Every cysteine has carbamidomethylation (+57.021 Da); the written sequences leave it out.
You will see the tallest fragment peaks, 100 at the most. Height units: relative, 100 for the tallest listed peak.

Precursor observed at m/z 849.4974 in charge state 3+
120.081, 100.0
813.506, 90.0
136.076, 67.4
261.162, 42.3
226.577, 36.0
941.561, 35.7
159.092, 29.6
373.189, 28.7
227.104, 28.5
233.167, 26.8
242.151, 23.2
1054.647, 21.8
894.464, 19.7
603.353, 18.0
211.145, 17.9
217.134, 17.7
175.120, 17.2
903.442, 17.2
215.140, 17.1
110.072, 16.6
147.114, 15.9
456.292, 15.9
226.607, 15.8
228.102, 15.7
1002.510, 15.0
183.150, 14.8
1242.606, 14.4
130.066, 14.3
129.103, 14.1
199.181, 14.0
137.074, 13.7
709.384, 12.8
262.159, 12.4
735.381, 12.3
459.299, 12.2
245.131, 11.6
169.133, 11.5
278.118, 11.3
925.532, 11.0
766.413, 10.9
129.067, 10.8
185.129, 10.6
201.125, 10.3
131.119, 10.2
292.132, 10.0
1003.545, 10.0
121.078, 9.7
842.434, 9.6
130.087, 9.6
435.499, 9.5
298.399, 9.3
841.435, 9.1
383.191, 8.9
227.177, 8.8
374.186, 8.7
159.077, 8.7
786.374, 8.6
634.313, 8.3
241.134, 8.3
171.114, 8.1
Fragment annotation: 175.120 -> y1 +R | 456.292 -> y4 +PAI | 813.506 -> y7 +PLF | 941.561 -> y8 +Q | 1054.647 -> y9 +I | 261.162 -> b2 +FI | 603.353 -> b5 +ITQ | 766.413 -> b6 +Y | 894.464 -> b7 +Q | 233.167 -> a2 | 183.150 -> internal-PL-CO | 185.129 -> internal-AI | 199.181 -> internal-II-CO | 211.145 -> internal-PL | 215.140 -> internal-IT | 217.134 -> internal-PF-CO | 227.177 -> internal-II | 242.151 -> internal-QI | 245.131 -> internal-PF | 292.132 -> internal-QY | 373.189 -> internal-QPF | 120.081 -> Imm-F | 136.076 -> Imm-Y
Putative peptide: FIITQYQPFQILIQPLFPAIR (probable, 90%)
Mods: none | Calculated mass: 2545.4461 Da | Mass error: +9.5 ppm | Bonds covered: 9 of 20 | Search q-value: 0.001 | Neutral mass: 2545.470 Da

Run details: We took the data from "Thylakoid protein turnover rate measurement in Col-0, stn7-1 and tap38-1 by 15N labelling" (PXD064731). Species of origin: Arabidopsis thaliana. Experimental condition: strain: Col-0; genotype: wild type; treatment: 15N metabolic labelling. Proteins were cut into peptides with trypsin. Recorded with HCD fragmentation (instrument: Orbitrap Exploris 240).